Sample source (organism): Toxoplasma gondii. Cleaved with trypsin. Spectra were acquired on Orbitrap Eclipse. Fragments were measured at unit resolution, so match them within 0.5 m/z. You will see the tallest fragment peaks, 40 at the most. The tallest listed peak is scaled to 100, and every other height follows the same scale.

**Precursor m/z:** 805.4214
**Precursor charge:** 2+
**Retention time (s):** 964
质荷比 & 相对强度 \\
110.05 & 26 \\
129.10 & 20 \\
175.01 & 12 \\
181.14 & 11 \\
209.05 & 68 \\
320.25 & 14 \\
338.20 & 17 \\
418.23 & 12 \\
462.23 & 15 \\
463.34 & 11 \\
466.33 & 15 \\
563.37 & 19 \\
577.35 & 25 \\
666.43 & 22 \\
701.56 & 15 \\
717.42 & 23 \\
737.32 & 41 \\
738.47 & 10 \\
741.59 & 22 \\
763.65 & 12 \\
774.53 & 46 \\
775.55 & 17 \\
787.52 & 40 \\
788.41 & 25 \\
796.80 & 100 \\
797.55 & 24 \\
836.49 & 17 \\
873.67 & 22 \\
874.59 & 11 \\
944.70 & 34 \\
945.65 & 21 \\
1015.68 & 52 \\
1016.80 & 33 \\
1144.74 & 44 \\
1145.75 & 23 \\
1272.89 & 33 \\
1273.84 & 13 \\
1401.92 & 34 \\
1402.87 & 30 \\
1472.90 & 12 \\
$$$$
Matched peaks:
175.01: y1
717.42: y7
774.53: y8
873.67: y9
944.70: y10
1015.68: y11
1144.74: y12
1272.89: y13
1401.92: y14
701.56: y14^2
1472.90: y15
209.05: b2
338.20: b3
466.33: b4
666.43: b6
836.49: b8
320.25: b3-H2O
577.35: b5-H2O
181.14: a2
737.32: b7 or y15^2
796.80: precursor-H2O^2
775.55: y8 iso1
874.59: y9 iso1
945.65: y10 iso1
1016.80: y11 iso1
1145.75: y12 iso1
1273.84: y13 iso1
1402.87: y14 iso1
Peptide call: HAEKEAAVGSLASSPR (99%)
Modified residues: none; Molecular formula: C67H112N22O24; Precursor mass error: +3.9 ppm; Explained intensity: 77%; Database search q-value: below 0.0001; Taxon: Toxoplasma gondii; Measured neutral mass: 1608.828 Da